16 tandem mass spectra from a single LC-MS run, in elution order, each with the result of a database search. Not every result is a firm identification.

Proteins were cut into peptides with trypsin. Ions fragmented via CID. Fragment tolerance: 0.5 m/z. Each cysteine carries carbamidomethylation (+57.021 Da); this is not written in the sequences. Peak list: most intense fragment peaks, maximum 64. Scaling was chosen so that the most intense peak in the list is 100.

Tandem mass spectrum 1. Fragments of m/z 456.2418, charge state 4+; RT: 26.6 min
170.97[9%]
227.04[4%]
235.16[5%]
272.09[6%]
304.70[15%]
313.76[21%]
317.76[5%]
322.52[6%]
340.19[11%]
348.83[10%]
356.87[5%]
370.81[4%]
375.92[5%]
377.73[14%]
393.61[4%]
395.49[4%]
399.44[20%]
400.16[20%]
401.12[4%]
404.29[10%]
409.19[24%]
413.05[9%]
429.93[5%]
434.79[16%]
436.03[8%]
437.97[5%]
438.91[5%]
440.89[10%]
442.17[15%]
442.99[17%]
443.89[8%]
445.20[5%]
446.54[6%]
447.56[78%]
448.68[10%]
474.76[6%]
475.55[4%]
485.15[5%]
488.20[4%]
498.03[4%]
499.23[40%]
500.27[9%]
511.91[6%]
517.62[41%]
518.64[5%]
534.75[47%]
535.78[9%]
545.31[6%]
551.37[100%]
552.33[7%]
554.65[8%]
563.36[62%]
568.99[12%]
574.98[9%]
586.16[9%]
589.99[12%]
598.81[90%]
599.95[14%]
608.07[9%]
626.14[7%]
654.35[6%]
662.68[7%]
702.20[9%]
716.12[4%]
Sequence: VATPEQAQEVHSELRK [0.99]
Neutral mass: 1820.938 Da | Order not fixed by the main ion series: V1-A2, P4-Q6, V10-S12, E13-K16
Fragment ions: 170.97 [b2], 272.09 [b3], 404.29 [b8-H2O++], 434.79 [y7++], 499.23 [y8++], 517.62 [y13+++], 545.31 [y4], 551.37 [y14+++], 563.36 [y9++], 598.81 [y10++]

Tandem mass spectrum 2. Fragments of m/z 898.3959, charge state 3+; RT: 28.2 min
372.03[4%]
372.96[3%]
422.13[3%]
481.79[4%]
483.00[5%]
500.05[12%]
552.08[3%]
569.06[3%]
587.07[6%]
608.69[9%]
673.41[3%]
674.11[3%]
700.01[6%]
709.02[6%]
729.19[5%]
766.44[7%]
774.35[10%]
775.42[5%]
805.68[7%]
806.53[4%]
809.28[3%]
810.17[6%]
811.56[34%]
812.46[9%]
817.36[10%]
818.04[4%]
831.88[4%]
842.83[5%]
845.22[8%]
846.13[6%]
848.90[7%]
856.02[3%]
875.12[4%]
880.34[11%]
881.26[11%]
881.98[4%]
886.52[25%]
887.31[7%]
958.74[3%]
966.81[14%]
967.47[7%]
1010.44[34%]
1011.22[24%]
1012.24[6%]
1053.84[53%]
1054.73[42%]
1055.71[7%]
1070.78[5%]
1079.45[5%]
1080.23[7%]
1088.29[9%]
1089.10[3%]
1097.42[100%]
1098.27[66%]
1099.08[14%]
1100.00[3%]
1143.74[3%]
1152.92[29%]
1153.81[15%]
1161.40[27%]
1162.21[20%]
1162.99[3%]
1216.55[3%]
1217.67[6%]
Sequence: GGEQQSSSQDAAMAESSGAANPEAEKR [0.99]
Neutral mass: 2692.166 Da | Order not fixed by the main ion series: G1-Q4, Q9-M13, S16-R27
Fragment ions: 372.03 [b4], 500.05 [b5], 608.69 [y12++], 673.41 [y13++], 709.02 [y14++], 811.56 [y24-H2O+++], 817.36 [b17-H2O++ or y24+++], 966.81 [y19++], 1010.44 [y20++], 1053.84 [y21++], 1097.42 [y22++], 1152.92 [y23-H2O++ or y23-NH3++], 1161.40 [y23++], 1216.55 [y12]

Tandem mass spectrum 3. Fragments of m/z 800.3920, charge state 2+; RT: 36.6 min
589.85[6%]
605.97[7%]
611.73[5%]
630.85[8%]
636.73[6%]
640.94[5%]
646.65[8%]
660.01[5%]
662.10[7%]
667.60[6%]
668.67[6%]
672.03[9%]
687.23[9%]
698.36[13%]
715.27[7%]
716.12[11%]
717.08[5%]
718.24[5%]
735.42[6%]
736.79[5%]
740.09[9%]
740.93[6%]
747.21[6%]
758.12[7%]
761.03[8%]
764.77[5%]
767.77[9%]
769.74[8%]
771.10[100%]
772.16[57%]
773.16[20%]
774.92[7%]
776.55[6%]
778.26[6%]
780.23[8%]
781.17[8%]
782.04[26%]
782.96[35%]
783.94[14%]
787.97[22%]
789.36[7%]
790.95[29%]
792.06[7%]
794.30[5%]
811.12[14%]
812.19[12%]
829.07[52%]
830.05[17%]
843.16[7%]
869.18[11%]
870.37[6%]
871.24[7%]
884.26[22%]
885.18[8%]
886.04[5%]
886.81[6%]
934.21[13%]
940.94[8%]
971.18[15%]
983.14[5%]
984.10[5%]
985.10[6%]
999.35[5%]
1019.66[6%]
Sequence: VASEDDVIPEETPAK [0.90]
Neutral mass: 1598.769 Da | Order not fixed by the main ion series: V1-V7, P9-K15
Fragment ions: 716.12 [b7], 717.08 [b7 iso1], 771.10 [y7], 772.16 [y7 iso1], 811.12 [b8-H2O], 829.07 [b8], 830.05 [b8 iso1], 884.26 [y8], 885.18 [y8 iso1]

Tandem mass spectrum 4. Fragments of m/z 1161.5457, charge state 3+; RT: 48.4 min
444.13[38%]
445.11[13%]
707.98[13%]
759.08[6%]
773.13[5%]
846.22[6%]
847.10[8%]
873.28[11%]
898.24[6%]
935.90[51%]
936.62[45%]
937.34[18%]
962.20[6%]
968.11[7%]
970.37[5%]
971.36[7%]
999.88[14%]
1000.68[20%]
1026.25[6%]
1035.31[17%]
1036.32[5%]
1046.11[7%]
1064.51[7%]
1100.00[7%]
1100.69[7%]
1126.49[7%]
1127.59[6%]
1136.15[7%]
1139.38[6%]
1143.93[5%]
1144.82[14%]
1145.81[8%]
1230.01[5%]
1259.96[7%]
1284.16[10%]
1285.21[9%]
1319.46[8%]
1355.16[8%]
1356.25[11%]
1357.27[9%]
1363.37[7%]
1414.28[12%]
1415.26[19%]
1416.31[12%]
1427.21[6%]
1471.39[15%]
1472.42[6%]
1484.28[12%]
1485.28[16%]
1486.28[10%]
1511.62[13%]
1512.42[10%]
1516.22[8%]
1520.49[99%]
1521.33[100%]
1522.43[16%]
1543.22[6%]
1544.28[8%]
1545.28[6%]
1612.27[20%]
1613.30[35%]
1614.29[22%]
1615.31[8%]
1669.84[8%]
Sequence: AVVEEAVEAKEEAEQPTEEPAAEEASSEVPAEK [0.90]
Neutral mass: 3481.615 Da | Order not fixed by the main ion series: A1-A9, P16-E18, P20-E23, E24-A25, S27-V29, P30-K33
Fragment ions: 444.13 [y4], 445.11 [y4 iso1], 759.08 [y7], 846.22 [y8], 898.24 [b9], 935.90 [y18++], 970.37 [b18++], 999.88 [y19++], 1026.25 [b10], 1035.31 [b19++], 1046.11 [y10], 1064.51 [y20++], 1100.00 [y21++], 1284.16 [b12 or y24-H2O++], 1414.28 [y14], 1484.28 [b14], 1511.62 [b29-NH3++ or b29-H2O++], 1520.49 [b29++]

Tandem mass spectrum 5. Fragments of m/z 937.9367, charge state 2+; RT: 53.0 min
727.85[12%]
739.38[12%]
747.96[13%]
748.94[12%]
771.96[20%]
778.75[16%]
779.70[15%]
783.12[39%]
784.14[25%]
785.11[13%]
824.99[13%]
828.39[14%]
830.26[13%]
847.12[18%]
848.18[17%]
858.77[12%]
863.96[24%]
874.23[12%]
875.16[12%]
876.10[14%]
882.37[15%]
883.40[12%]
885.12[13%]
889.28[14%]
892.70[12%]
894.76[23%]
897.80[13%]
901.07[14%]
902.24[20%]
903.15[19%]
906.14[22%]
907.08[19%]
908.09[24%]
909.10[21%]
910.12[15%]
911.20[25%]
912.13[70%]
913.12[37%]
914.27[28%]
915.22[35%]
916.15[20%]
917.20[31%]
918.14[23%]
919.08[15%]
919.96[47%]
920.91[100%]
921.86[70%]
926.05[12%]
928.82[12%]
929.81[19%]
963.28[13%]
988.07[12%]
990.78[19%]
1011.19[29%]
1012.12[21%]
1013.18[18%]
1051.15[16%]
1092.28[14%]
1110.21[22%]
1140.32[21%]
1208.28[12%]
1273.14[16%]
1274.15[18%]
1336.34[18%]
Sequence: SAENSLYVVEGM[Oxidation]QFER [0.90]
Neutral mass: 1873.859 Da | Order not fixed by the main ion series: S1-Y7, G11-R16
Fragment ions: 783.12 [y6], 784.14 [y6 iso1], 847.12 [b8-NH3], 912.13 [y7], 913.12 [y7 iso1], 928.82 [prec-H2O++], 963.28 [b9], 1011.19 [y8], 1012.12 [y8 iso1], 1092.28 [b10], 1110.21 [y9]

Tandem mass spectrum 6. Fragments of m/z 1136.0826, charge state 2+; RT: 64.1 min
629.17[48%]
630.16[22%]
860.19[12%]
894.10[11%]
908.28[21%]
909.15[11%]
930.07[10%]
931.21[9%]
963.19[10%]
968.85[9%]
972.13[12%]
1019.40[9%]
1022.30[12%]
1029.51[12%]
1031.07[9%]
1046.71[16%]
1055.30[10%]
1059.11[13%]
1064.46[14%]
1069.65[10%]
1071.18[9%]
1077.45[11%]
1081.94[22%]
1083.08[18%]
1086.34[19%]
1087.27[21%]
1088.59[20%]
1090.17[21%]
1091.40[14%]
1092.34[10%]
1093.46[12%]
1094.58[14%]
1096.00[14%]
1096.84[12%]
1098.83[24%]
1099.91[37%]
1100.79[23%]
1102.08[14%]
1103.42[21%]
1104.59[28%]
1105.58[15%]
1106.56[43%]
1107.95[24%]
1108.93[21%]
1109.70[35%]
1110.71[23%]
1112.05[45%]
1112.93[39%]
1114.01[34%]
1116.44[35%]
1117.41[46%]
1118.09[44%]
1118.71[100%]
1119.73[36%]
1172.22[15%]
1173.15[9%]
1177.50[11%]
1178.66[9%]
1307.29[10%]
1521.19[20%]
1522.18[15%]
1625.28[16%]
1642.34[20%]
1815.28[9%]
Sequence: LNVEPSSCLVIEDSVPGVTAGK [0.90]
Neutral mass: 2270.151 Da | Order not fixed by the main ion series: L1-P5, S6-V15, P16-K22
Fragment ions: 629.17 [y7], 630.16 [y7 iso1], 860.19 [y17++]

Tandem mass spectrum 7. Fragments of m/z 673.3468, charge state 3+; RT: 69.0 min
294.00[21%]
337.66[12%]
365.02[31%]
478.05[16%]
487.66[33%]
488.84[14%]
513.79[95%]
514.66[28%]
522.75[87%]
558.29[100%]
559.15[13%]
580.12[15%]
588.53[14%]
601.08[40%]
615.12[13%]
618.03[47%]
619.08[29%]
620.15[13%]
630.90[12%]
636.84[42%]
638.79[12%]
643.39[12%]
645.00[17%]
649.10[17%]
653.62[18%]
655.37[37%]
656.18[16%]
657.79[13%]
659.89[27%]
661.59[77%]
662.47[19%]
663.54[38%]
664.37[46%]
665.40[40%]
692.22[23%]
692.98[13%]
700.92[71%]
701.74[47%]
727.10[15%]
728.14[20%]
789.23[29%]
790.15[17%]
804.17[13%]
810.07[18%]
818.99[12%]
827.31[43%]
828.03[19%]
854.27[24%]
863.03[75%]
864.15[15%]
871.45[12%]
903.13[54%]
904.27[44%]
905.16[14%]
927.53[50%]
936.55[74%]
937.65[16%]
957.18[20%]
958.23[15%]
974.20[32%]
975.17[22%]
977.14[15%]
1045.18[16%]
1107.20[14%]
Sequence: FDGLNAPETVANDPVIAFK [0.90]
Neutral mass: 2017.019 Da | Order not fixed by the main ion series: F1-A6, P7-V10, P14-V15
Fragment ions: 294.00 [y2], 337.66 [y6++], 365.02 [y3], 478.05 [y4], 487.66 [y9++], 522.75 [b10++], 558.29 [b11++], 601.08 [b6-NH3], 615.12 [b12++], 618.03 [b6], 700.92 [y13++], 789.23 [y7], 790.15 [y7 iso1], 827.31 [b16++], 863.03 [b17++], 936.55 [b18++], 974.20 [y9], 975.17 [y9 iso1]

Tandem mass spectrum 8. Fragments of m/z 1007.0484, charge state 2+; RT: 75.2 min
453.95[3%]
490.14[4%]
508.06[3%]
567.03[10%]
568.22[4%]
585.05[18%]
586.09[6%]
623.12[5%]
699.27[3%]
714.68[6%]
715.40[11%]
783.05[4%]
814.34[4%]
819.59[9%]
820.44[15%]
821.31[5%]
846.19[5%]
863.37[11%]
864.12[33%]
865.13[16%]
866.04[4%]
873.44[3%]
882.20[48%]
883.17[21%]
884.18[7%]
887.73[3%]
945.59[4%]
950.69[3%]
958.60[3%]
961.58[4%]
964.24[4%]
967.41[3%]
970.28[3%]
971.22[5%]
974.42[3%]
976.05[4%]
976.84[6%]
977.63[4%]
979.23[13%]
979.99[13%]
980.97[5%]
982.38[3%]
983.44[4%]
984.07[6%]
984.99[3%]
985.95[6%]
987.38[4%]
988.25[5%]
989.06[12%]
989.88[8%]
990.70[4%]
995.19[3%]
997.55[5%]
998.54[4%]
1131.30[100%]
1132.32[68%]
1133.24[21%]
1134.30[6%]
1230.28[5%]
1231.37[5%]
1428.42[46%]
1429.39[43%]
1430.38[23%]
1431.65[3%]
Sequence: ATDSPLPTVPGYDVAGLVIK [0.99]
Neutral mass: 2012.082 Da | Order not fixed by the main ion series: A1-D3, P5-L6, P7-T8, G11-Y12, V14-K20
Fragment ions: 453.95 [b5-H2O], 567.03 [b6-H2O], 568.22 [b6-H2O iso1], 585.05 [b6], 586.09 [b6 iso1], 699.27 [y7], 714.68 [y14++], 783.05 [b8], 814.34 [y8], 820.44 [y16++], 863.37 [y17++], 864.12 [b9-H2O], 865.13 [b9-H2O iso1], 882.20 [b9], 883.17 [b9 iso1], 979.23 [b10], 1131.30 [y11], 1132.32 [y11 iso1], 1428.42 [y14], 1429.39 [y14 iso1]

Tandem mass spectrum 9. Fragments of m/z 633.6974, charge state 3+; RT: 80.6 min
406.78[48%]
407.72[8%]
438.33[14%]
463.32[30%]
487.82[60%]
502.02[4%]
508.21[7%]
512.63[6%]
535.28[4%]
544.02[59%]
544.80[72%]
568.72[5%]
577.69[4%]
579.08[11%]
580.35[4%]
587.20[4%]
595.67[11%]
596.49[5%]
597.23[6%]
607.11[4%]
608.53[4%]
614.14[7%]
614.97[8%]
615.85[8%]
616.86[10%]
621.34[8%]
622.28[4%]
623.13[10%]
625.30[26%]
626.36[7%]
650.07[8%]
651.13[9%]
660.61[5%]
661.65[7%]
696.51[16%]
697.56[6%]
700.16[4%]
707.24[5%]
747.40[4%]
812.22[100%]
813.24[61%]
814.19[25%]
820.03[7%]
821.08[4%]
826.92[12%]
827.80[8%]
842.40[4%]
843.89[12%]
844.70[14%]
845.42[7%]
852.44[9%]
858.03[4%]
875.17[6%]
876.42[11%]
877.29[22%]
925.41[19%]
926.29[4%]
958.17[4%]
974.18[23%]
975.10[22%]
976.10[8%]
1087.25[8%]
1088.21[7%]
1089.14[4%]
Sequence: VFNFAAGPAVLPENVLLK [0.90]
Neutral mass: 1898.070 Da | Order not fixed by the main ion series: V1-F2, N3-F4, P8-A9, P12-L17
Fragment ions: 406.78 [y7++], 438.33 [b9++], 463.32 [y8++], 487.82 [b10++], 508.21 [b4], 512.63 [y9++], 544.02 [b11++], 579.08 [b5], 625.30 [y12++], 650.07 [b6], 660.61 [y13++], 696.51 [y14++], 707.24 [b7], 812.22 [y7], 813.24 [y7 iso1], 826.92 [y16++], 875.17 [b9], 877.29 [b17++], 925.41 [y8], 926.29 [y8 iso1], 974.18 [b10], 1087.25 [b11], 1088.21 [b11 iso1]

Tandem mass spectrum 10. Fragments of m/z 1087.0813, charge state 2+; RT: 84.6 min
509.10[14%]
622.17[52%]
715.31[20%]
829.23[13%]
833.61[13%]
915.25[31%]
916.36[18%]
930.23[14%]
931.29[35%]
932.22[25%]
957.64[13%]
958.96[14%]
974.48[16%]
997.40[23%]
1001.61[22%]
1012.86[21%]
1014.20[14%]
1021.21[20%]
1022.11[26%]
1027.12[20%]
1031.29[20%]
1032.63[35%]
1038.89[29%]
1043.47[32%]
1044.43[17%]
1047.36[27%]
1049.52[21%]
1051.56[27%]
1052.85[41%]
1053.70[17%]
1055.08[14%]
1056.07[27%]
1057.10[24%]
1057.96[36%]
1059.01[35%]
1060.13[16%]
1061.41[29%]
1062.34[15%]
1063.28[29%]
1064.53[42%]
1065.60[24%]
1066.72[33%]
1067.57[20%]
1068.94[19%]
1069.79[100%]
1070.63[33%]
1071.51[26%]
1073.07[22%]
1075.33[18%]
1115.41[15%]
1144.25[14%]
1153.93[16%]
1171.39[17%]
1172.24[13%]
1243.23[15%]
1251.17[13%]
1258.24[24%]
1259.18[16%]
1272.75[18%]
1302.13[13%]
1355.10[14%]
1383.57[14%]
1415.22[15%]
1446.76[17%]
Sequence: AIEIFEDIAQQSLNNNLLK [0.90]
Neutral mass: 2172.148 Da | Order not fixed by the main ion series: I2-I8, S12-L13, N14-K19
Fragment ions: 622.17 [y11++], 715.31 [y6], 915.25 [y8], 916.36 [y8 iso1], 931.29 [b8], 932.22 [b8 iso1], 1043.47 [y9], 1044.43 [y9 iso1], 1051.56 [y18++], 1171.39 [y10], 1172.24 [y10 iso1], 1258.24 [b11], 1259.18 [b11 iso1]

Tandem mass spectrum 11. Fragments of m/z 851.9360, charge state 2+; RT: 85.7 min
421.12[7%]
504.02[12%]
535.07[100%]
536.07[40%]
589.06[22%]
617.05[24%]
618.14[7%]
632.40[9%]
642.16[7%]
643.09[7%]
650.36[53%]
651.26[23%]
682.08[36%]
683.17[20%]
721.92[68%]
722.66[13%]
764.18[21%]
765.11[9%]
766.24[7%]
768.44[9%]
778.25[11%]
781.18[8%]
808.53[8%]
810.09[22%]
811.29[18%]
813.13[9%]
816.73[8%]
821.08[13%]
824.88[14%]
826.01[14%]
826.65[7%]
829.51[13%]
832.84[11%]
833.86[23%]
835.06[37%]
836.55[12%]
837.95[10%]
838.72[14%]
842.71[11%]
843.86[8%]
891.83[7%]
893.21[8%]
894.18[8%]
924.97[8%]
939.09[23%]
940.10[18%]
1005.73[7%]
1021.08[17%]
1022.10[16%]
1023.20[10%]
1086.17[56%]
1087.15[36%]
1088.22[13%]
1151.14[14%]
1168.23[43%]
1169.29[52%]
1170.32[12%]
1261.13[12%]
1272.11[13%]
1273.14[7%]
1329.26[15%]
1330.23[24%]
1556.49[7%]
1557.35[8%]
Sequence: FLLGWFEQFPQYK [0.99]
Neutral mass: 1701.857 Da | Order not fixed by the main ion series: P10-Y12
Fragment ions: 535.07 [y4], 536.07 [y4 iso1], 589.06 [a5], 617.05 [b5], 618.14 [b5 iso1], 682.08 [y5], 683.17 [y5 iso1], 721.92 [y11++], 764.18 [b6], 765.11 [b6 iso1], 778.25 [y12++], 810.09 [y6], 842.71 [prec-H2O++], 893.21 [b7], 939.09 [y7], 940.10 [y7 iso1], 1021.08 [b8], 1086.17 [y8], 1087.15 [y8 iso1], 1151.14 [b9-NH3], 1168.23 [b9], 1272.11 [y9], 1273.14 [y9 iso1], 1329.26 [y10], 1556.49 [b12], 1557.35 [b12 iso1]

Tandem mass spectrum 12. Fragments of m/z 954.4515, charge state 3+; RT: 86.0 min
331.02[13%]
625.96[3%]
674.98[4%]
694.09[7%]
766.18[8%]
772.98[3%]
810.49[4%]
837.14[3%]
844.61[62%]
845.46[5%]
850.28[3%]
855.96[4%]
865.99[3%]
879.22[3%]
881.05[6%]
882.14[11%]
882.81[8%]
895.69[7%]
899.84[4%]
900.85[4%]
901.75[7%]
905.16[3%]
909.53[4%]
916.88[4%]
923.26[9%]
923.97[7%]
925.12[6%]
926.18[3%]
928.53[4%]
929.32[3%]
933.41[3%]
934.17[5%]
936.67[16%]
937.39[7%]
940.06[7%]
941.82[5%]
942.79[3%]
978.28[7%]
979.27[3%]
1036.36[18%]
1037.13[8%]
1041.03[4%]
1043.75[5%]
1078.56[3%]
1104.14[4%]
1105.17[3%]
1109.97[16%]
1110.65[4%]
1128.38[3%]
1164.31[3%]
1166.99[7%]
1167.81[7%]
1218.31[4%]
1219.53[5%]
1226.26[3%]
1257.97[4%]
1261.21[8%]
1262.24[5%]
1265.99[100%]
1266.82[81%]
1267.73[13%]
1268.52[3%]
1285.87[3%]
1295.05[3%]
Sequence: CGLPTNFDASYCYALGYAAGALLHAGK [0.90]
Neutral mass: 2860.333 Da | Order not fixed by the main ion series: C1-G2, P4-N6, D8-K27
Fragment ions: 331.02 [b3], 766.18 [b13-H2O++ or y8], 844.61 [y24+++], 882.14 [y25+++], 1036.36 [y20++], 1109.97 [y21++], 1265.99 [y24++]

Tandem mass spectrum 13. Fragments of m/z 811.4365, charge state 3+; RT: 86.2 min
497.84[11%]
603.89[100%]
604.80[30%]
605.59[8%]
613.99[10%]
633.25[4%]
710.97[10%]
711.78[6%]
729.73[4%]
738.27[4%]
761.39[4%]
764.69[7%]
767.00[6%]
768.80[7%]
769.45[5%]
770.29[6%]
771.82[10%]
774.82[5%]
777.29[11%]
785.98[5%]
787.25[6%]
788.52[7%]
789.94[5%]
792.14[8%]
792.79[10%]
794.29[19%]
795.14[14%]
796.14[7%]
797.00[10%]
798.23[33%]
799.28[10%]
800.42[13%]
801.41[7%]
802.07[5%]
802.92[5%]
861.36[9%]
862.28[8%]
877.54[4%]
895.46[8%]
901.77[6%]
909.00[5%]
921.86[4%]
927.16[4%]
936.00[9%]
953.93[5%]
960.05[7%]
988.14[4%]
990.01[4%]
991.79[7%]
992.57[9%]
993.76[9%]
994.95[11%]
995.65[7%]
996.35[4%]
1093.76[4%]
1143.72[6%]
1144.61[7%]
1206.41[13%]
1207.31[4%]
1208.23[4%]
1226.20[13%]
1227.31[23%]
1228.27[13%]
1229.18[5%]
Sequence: GYMVLFGQSSGVPDPVPLSALAVK [0.85]; alternatively other [0.15]
Neutral mass: 2431.288 Da | Order not fixed by the main ion series: G1-F6, G7-V12, P13-D14, P15-V16, P17-K24
Fragment ions: 497.84 [y10++], 603.89 [y12++], 613.99 [b12++], 710.97 [b6], 798.23 [y8], 799.28 [y8 iso1], 861.36 [y18++], 1206.41 [y12], 1207.31 [y12 iso1], 1226.20 [b12]

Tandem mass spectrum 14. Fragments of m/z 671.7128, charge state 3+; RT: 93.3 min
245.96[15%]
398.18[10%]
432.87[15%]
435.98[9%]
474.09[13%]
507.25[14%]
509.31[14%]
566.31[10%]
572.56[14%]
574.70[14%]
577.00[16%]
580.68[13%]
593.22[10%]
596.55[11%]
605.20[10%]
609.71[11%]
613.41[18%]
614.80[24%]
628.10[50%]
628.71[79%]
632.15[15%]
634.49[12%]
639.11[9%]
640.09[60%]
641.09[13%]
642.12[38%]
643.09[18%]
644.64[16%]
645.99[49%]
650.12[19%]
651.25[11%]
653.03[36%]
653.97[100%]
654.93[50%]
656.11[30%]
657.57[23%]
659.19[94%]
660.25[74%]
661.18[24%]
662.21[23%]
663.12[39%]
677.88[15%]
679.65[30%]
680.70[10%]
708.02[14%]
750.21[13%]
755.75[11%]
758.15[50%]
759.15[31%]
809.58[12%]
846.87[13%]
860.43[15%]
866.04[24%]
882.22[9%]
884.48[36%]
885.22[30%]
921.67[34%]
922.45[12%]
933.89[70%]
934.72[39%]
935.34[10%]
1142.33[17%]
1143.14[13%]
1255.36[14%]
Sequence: AVLNPIAAMFGGIVGQEVVK [0.90]
Neutral mass: 2012.117 Da | Order not fixed by the main ion series: A1-V2, L3-N4, P5-A8, M9-G12, G15-Q16, E17-V18
Fragment ions: 245.96 [y2], 398.18 [b4], 474.09 [y4], 628.71 [b13++], 632.15 [y12++], 659.19 [y6], 677.88 [b14++], 750.21 [b8], 758.15 [y7], 759.15 [y7 iso1], 884.48 [b18++], 921.67 [y18++], 933.89 [b19++], 1142.33 [b12], 1143.14 [b12 iso1], 1255.36 [b13]

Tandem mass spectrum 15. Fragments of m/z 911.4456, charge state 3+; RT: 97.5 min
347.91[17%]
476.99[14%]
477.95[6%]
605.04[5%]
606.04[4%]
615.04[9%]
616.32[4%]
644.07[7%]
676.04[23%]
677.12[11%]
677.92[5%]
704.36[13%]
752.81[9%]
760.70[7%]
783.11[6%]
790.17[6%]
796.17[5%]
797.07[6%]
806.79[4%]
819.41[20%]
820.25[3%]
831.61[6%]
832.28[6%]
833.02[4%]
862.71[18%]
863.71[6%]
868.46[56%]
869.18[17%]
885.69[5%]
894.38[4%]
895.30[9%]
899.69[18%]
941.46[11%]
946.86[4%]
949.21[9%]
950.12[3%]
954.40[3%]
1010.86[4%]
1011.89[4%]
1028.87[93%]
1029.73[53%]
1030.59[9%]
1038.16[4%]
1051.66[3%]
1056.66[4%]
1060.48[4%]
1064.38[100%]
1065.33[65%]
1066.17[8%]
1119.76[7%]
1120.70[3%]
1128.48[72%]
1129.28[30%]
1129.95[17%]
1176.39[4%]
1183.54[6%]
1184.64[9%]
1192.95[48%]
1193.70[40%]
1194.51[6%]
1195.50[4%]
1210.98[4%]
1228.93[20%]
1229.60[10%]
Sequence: [Acetyl]-SFAEQACAYAALILHDDGIPITGEK [0.90]
Neutral mass: 2731.315 Da | Order not fixed by the main ion series: A8-A11, I13-I19, P20-K25
Fragment ions: 347.91 [b3], 476.99 [b4], 477.95 [b4 iso1], 605.04 [b5], 644.07 [y6], 676.04 [b6], 677.12 [b6 iso1], 704.36 [y13++], 752.81 [y21+++], 760.70 [y14++], 819.41 [y23+++], 868.46 [y24+++], 949.21 [y18++], 1028.87 [y19++], 1064.38 [y20++], 1128.48 [y21++], 1192.95 [y22++], 1228.93 [b23++ or y23++]

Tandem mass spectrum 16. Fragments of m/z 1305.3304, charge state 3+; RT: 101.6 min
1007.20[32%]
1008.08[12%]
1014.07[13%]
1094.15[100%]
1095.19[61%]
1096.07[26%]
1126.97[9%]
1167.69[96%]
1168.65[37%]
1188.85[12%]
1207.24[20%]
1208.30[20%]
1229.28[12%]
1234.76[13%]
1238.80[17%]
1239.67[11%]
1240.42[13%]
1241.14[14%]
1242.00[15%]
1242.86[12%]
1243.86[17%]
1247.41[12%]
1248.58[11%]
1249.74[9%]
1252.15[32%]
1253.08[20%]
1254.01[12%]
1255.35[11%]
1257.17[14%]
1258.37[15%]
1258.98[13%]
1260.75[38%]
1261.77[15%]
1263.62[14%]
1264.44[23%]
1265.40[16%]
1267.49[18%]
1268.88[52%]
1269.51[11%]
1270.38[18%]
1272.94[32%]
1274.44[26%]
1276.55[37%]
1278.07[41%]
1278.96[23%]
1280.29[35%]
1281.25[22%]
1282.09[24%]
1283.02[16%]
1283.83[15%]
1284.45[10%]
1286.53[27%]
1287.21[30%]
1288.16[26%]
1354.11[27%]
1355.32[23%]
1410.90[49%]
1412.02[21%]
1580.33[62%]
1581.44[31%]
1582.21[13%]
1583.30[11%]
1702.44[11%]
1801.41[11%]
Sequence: SAGVPVILDAGGM[Oxidation]DAPLPPELLSYVDILSPNESELYR [0.60]; alternatively other [0.40]
Neutral mass: 3912.969 Da
Fragment ions: 1007.20 [y8], 1008.08 [y8 iso1], 1094.15 [y9], 1095.19 [y9 iso1], 1167.69 [y20++], 1207.24 [y10], 1272.94 [y22++], 1354.11 [b27++], 1410.90 [b28++], 1702.44 [y31++]